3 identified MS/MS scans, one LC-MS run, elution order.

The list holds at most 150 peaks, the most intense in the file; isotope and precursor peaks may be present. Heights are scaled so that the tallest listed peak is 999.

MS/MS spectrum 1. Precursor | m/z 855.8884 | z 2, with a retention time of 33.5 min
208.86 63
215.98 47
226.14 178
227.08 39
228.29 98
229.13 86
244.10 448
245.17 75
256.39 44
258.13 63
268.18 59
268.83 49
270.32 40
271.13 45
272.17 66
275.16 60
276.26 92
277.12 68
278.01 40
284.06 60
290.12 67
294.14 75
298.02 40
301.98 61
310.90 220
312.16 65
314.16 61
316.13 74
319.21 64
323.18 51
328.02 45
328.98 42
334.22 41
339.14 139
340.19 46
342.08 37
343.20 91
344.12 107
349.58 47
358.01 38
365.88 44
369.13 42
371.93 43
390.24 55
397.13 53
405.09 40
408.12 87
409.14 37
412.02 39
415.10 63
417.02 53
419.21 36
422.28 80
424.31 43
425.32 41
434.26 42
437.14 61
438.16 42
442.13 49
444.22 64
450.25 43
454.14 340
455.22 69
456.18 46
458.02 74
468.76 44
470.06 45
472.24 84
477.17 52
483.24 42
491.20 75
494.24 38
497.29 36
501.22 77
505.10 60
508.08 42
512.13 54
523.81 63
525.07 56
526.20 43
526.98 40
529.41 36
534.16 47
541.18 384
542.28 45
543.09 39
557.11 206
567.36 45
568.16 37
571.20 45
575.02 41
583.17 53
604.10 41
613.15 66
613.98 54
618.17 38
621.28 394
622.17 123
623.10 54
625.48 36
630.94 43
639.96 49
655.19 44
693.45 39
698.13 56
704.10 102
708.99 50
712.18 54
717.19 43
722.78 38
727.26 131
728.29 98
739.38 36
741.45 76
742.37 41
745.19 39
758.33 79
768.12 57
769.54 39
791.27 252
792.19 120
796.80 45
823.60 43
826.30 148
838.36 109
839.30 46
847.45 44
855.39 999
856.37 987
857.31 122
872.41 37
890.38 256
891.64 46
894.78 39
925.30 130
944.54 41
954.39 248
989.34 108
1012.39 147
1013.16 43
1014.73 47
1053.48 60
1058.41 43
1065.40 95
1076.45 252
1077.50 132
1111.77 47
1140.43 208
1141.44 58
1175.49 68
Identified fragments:
* 244.10 = b2
* 621.28 = y5
* 454.14 = b4-H2O
* 791.27 = y14++
* 954.39 = y8
* 1140.43 = y10
* 226.14 = b2-H2O
* 339.14 = b3-H2O
* 622.17 = y5 M+1
* 838.36 = b8-H2O or y7-NH3
* 472.24 = b4
* 290.12 = y2
* 272.17 = y2-H2O
* 444.22 = a4
* 437.14 = y3
* 1053.48 = y9
* 1141.44 = y10 M+1
* 571.20 = b5
* 739.38 = b7-H2O
* 419.21 = y3-H2O
Sequence: ENIDVSVVSM[Oxidation]PSM[Oxidation]DR 99%
Mods: oxidation on M10 and oxidation on M13; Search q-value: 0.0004

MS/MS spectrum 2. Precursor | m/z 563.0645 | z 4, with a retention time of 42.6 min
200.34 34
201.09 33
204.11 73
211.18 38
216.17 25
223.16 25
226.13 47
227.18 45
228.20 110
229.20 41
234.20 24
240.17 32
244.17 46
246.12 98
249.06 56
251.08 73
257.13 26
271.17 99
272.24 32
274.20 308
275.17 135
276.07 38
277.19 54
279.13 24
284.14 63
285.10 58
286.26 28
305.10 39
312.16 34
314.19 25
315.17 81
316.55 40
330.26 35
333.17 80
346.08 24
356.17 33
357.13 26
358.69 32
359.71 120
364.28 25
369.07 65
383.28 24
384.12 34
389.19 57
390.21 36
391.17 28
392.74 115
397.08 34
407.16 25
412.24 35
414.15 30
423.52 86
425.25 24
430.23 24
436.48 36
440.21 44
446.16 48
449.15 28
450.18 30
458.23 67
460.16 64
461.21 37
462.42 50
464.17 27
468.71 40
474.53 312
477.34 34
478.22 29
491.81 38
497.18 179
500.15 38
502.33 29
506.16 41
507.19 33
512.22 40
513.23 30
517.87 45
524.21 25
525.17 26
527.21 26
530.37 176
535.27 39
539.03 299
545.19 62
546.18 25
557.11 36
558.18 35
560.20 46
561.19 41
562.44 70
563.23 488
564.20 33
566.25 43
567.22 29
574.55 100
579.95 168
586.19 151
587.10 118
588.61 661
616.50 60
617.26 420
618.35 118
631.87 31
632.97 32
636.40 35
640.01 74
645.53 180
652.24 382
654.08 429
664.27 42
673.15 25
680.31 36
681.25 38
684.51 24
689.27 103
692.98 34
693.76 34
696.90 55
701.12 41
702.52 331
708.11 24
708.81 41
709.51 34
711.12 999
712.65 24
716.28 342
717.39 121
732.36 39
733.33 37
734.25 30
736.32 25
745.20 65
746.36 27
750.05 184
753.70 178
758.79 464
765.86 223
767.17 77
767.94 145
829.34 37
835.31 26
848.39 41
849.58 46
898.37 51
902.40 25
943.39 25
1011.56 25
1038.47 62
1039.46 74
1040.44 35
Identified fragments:
* 711.12 = b12++
* 588.61 = b10++
* 654.08 = b11++
* 617.26 = y6
* 652.24 = y12++
* 716.28 = y7
* 474.53 = b8++ or b12+++
* 539.03 = b9++
* 717.39 = y7 M+1
* 618.35 = y6 M+1
* 392.74 = b10+++
* 315.17 = y3-H2O
* 333.17 = y3
* 204.11 = y2
Sequence: RRPRPNVAEVMNIVGNIEGK 99%
Mods: none; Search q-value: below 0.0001

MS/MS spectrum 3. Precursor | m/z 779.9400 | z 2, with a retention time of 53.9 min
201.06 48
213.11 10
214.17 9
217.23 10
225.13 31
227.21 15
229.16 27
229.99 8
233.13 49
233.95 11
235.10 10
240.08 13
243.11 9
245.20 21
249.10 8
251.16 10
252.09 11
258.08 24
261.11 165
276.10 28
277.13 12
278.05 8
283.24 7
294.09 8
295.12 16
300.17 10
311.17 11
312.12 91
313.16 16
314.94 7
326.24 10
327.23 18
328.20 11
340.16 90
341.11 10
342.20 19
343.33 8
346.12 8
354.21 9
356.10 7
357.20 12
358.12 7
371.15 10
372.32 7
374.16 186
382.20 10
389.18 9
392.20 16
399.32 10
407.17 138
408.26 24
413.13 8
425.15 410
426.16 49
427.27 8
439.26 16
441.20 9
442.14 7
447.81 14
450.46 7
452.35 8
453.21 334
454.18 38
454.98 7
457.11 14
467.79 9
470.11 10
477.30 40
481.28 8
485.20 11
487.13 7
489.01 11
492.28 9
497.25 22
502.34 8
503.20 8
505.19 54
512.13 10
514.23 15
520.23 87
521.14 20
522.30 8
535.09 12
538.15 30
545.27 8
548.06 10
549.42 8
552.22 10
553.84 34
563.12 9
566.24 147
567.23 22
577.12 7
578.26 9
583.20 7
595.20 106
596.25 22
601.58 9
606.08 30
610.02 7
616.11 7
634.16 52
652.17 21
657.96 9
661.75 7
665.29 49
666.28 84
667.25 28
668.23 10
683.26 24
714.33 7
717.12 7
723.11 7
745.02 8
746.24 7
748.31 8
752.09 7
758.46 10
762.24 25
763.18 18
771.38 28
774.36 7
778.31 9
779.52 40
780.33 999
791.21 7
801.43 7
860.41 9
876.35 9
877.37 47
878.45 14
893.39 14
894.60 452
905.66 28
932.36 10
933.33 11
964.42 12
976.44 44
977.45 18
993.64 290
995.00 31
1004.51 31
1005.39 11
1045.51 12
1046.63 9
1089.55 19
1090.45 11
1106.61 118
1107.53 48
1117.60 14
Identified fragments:
* 894.60 = y8
* 425.15 = y3
* 453.21 = b4
* 993.64 = y9
* 566.24 = b5
* 407.17 = y3-H2O
* 1106.61 = y10
* 595.20 = y5
* 312.12 = y2 or a3
* 340.16 = b3
* 520.23 = y4-H2O
* 666.28 = y6
* 426.16 = y3 M+1
* 665.29 = b6
* 1107.53 = y10 M+1
* 877.37 = y8-NH3
* 976.44 = y9-NH3
* 454.18 = b4 M+1
* 225.13 = b2
* 1004.51 = b10-NH3
* 667.25 = y6 M+1
* 596.25 = y5 M+1
* 567.23 = b5 M+1
* 521.14 = y4-H2O M+1
* 1089.55 = y10-NH3
* 977.45 = y9-NH3 M+1
* 295.12 = y2-NH3
* 893.39 = b8
* 878.45 = y8-NH3 M+1
* 1117.60 = b11-NH3
* 964.42 = b9
* 1090.45 = y10-NH3 M+1
* 1005.39 = b10-NH3 M+1
Sequence: [Gln->pyro-Glu]-QIDILVNNAGIIHR 99%
Mods: cyclisation to pyroglutamate on the N-terminus; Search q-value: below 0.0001

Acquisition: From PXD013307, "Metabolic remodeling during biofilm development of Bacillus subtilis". Origin (species): Bacillus subtilis subsp. subtilis NCIB 3610 = ATCC 6051 = DSM 10. Sample details: strain: NCIB 3610; material: pellicle biofilm cells; time: 32 h. Digestion of the proteins employed trypsin. Which fragmentation method? HCD. Fragments were measured at unit resolution, so match them within 0.5 m/z.